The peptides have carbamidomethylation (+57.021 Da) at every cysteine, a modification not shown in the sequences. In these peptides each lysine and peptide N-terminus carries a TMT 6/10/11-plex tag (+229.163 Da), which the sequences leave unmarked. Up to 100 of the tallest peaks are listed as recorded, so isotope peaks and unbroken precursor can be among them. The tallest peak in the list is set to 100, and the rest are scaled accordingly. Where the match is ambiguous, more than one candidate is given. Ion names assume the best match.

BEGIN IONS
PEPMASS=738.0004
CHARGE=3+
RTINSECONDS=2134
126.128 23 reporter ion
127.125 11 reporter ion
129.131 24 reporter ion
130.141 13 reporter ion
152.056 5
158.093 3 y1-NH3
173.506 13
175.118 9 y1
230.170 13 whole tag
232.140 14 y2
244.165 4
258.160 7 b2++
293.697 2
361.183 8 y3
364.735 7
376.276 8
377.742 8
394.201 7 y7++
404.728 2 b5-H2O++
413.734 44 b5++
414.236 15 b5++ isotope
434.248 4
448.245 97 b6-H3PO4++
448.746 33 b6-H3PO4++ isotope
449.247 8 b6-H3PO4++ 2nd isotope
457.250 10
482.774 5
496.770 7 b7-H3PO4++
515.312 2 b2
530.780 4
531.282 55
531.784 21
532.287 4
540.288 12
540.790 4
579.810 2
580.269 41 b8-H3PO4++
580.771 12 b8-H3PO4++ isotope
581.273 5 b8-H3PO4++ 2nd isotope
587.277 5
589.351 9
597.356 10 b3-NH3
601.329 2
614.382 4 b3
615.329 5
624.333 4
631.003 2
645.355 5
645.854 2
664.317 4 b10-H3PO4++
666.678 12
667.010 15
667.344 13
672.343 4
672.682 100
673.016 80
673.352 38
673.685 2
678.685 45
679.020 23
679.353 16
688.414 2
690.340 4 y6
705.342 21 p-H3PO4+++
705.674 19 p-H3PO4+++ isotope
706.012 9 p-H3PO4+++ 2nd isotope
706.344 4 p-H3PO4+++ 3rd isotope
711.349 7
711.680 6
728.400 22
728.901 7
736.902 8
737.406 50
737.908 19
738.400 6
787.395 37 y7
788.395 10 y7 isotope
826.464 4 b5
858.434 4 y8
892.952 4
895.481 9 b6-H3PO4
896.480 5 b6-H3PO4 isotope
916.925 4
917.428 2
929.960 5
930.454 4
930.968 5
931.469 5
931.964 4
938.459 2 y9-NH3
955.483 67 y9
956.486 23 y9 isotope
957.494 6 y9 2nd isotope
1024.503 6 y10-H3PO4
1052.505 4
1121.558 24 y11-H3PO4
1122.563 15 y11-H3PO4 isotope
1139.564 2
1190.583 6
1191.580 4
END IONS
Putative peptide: ERVPDS(+79.97)PS(+79.97)PAPSLEEGR
ID confidence: firm
PTMs: phosphorylation on S6 and phosphorylation on S8
Formula: C84[13C]4H145N24[15N]O37P2
Theoretical neutral mass: 2210.9813 Da
Share of listed intensity explained: 49%
Cleavages seen: 10 of 16
Taxon: Homo sapiens
Neutral mass: 2210.979 Da
Residues the ladder does not order: E1-R2, P4-D5, S6-S8, S12-E14

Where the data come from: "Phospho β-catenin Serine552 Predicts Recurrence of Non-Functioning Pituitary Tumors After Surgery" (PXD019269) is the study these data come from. The sample was sourced from Homo sapiens. SDS lysis of frozen tumour tissue, pooling per subgroup, trypsin digestion, TMT 4-plex labelling, basic pH RP fractionation into 12 fractions, TiO2 phosphopeptide enrichment; nanoLC-MS/MS on Orbitrap Fusion/Velos, HCD, data-dependent. Recorded for this sample: material: pituitary tumour tissue; clinical group: non-functioning pituitary tumour; extract: TiO2 phosphopeptide enrichment; tmt channels: non-invasive/non-recurrent (126), invasive (127, 129), recurrent (130); fraction: bRPLC fraction 7. The proteins underwent trypsin digestion. MS/MS fragmentation: HCD.